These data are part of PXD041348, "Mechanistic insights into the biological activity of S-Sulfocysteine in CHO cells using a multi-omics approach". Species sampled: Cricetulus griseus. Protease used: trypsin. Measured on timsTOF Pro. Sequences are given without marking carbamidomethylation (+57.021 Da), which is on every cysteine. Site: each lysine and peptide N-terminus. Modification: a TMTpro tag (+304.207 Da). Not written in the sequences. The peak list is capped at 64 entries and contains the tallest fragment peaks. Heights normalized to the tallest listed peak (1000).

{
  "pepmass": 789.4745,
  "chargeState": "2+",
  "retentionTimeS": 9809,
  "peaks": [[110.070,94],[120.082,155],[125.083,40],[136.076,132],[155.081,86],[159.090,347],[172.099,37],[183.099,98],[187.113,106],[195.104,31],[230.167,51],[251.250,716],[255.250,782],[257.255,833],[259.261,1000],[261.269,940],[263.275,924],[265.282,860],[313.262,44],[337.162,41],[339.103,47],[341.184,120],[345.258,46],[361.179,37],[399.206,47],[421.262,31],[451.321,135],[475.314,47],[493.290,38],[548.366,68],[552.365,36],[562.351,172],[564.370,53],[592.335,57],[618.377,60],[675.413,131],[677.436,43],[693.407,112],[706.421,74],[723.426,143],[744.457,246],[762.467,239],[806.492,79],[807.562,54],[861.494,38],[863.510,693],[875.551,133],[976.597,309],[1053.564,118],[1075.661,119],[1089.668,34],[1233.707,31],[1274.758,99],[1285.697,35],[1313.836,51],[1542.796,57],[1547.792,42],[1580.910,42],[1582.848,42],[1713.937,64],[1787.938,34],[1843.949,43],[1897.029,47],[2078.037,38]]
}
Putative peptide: STVTIGLVQALTA
Confidence in the match: 0.65
Also possible: none close
Neutral mass: 1576.934 Da
Annotated peaks: 493.290 (b2) | 564.370 (a3) | 693.407 (b4) | 806.492 (b5) | 863.510 (b6) | 976.597 (b7) | 1075.661 (b8) | 1274.758 (b10)